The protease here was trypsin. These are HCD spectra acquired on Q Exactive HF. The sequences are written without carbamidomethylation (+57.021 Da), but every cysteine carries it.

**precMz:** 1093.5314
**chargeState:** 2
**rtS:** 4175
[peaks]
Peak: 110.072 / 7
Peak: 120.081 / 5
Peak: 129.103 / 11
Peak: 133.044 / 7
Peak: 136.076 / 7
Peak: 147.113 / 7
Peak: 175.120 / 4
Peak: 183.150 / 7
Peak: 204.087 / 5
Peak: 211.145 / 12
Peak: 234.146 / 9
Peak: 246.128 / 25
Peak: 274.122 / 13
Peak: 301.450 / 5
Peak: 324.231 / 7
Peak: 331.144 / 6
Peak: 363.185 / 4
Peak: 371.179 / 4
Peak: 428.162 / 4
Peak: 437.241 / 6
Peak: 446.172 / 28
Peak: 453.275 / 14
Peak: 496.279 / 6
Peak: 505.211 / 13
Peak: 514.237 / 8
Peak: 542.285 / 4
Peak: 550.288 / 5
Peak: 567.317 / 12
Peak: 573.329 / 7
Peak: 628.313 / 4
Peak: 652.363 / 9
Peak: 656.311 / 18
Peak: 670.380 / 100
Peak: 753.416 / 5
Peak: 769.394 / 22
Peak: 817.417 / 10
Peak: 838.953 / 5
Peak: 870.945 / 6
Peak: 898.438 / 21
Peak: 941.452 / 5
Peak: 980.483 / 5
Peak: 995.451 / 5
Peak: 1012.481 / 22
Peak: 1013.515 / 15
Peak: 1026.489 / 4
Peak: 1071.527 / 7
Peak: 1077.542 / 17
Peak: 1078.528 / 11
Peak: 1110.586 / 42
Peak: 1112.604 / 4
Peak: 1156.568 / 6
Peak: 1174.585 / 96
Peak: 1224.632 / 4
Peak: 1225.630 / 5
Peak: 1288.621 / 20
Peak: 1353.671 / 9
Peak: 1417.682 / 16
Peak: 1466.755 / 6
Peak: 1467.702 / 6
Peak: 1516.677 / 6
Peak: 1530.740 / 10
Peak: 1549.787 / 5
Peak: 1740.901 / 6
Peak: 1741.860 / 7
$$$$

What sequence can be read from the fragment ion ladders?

With m/z 1093.5314 and charge 2+, the precursor has a neutral mass of 2185.048 Da.

y series (read from the C-terminus; start 19.018, water plus a proton):
y1 147.113: +128.095 = K
y2 234.146: +87.033 = S
y3 363.185: +129.039 = E
y5 573.329: +210.144 = a gap consistent with L/I + P
y6 670.380: +97.051 = P
y7 817.417: +147.037 = M(+15.99)
y8 980.483: +163.066 = Y
y9 1077.542: +97.059 = P
y10 1174.585: +97.043 = P
y11 1288.621: +114.036 = N
y12 1417.682: +129.061 = E
y 1740.901: +323.219 = residues left unassigned
From the last y ion to the intact peptide (MH+): 445.15 = residues left unassigned

b ladder as read from the N-terminus, with a proton (1.007) as the base:
b2 274.122: +273.115 = a gap consistent with C(+57.02) + L/I, or S + W
b3 331.144: +57.022 = G
b4 446.172: +115.028 = D
b6 656.311: +210.139 = a gap consistent with L/I + P
b7 769.394: +113.083 = L/I
b8 898.438: +129.044 = E
b9 1012.481: +114.043 = N
b 1516.677: +504.196 = residues left unassigned

Result: <273.115>GD<210.139>LENPPYM(ox)P<210.144>ESK, incomplete where a mass is shown. Each L may be isoleucine.

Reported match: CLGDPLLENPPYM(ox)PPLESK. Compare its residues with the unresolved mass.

Gap 273.115 -> C(cam)L (273.115)
Gap 210.139 -> PL (210.137)
Gap 210.144 -> PL (210.137)
Calculated mass 2185.044 Da; observed 2185.048 Da.

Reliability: very high, 99%
Peak labels: y6 = 670.380 | y10 = 1174.585 | y10-CH4SO = 1110.586 | b4 = 446.172 | a2 = 246.128 | b7 = 769.394 | b9 = 1012.481 | b8 = 898.438 | y11 = 1288.621 | b6 = 656.311 | y9 = 1077.542 | y12 = 1417.682 | y18++ = 1013.515 | internal PLLE = 453.275 | internal PPYM(ox) = 505.211 | b2 = 274.122 | internal PLLEN = 567.317 | internal PL = 211.145 | y1-H2O = 129.103 | y7 = 817.417 | y13 = 1530.740 | y12-CH4SO = 1353.671 | y6-H2O = 652.363 | y2 = 234.146 | internal PL-CO = 183.150 | internal PLL = 324.231 | y1 = 147.113 | Y immonium = 136.076 | a1 = 133.044 | y5 = 573.329 | internal PPLE = 437.241 | y15 = 1740.901 | b3 = 331.144 | b13 = 1516.677 | y10-H2O = 1156.568 | y15++ = 870.945 | y13-CH4SO = 1466.755 | y15-CH4SO++ = 838.953 | y11-CH4SO isotope = 1225.630 | y7-CH4SO = 753.416 | b9-NH3 = 995.451 | y8 = 980.483 | y11-CH4SO = 1224.632 | a6 = 628.313 | y3 = 363.185 | b4-H2O = 428.162